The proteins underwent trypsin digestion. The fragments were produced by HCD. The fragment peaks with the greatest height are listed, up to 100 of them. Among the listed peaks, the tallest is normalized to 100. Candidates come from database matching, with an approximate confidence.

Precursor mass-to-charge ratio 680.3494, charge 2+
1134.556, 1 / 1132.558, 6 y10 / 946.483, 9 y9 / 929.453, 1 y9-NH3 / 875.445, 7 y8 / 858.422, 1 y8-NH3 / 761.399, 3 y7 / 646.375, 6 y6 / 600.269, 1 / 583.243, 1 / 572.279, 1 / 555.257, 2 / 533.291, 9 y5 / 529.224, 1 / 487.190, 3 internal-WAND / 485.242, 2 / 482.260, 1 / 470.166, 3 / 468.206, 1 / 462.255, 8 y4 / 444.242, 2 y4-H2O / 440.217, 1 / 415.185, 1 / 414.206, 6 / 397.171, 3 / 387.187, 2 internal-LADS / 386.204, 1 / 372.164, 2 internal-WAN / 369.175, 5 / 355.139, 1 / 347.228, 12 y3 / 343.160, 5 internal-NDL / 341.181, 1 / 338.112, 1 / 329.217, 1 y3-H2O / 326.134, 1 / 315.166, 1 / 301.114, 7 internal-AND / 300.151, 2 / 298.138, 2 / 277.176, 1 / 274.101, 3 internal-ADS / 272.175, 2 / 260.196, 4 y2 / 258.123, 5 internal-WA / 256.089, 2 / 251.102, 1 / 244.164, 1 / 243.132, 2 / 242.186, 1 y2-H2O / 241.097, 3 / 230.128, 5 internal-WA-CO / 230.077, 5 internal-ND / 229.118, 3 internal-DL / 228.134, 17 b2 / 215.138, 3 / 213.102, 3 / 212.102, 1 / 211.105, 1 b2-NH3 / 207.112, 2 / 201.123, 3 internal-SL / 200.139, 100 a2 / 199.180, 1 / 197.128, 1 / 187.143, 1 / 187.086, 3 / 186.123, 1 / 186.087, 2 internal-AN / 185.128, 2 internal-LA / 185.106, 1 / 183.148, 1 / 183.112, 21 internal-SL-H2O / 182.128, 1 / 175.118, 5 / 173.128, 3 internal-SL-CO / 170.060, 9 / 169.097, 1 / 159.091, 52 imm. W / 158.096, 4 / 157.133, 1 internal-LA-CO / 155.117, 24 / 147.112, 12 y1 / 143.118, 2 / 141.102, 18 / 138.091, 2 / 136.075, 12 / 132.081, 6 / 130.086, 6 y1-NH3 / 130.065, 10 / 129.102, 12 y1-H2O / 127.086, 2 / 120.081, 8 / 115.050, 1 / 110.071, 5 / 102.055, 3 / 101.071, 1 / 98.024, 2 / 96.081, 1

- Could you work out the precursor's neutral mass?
  M = (m/z − 1.00728) × 2 = 1358.684 Da.

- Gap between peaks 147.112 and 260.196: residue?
  The gap is 113.084, which matches leucine or isoleucine (L/I), residue mass 113.084.

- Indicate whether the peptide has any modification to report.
  None to report.

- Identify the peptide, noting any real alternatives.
    NIWANDLADSLK | confident

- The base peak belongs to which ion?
  That's a2 at m/z 200.139, in other words the first 2 residues (NI), charge 1+, minus CO.

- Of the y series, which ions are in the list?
  y1, y2, y3, y4, y5, y6, y7, y8, y9 and y10.